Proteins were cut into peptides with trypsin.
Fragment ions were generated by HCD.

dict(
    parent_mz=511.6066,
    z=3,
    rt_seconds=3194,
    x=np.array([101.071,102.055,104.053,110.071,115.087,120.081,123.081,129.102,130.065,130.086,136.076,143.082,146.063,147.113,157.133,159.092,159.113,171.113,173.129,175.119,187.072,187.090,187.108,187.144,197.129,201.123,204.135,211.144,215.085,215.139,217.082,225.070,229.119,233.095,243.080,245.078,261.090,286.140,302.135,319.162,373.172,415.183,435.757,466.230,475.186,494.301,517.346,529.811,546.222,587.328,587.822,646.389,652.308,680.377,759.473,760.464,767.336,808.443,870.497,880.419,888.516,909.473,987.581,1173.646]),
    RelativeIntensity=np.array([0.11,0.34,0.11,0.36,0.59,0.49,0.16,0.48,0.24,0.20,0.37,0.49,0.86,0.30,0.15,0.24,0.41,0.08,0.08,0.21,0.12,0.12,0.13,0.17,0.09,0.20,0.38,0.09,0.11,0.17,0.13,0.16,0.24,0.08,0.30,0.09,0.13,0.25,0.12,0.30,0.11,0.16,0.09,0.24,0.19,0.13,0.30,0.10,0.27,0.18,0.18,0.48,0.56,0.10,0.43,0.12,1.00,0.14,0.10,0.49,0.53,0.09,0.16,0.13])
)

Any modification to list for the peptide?
Yes, the peptide bears acetylation on the N-terminus.

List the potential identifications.
- [Acetyl]-MSVDAVEIETLRK [99%]

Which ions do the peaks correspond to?
m/z 146.063: a1
m/z 888.516: y7
m/z 129.102: y1-18
m/z 646.389: y5
m/z 759.473: y6
m/z 102.055: immonium E
m/z 517.346: y4
m/z 147.113: y1
m/z 243.080: b2-18
m/z 546.222: b5
m/z 286.140: int. VDA
m/z 130.086: y1-17
m/z 475.186: b4
m/z 587.328: y10(2+)
m/z 987.581: y8
m/z 415.183: int. DAVE
m/z 261.090: b2
m/z 1173.646: y10
m/z 302.135: int. SVD
m/z 373.172: int. SVDA
m/z 104.053: immonium M
m/z 680.377: y12(2+)
m/z 529.811: y9(2+)
m/z 870.497: y7-18
m/z 435.757: y7-18(2+)
m/z 233.095: a2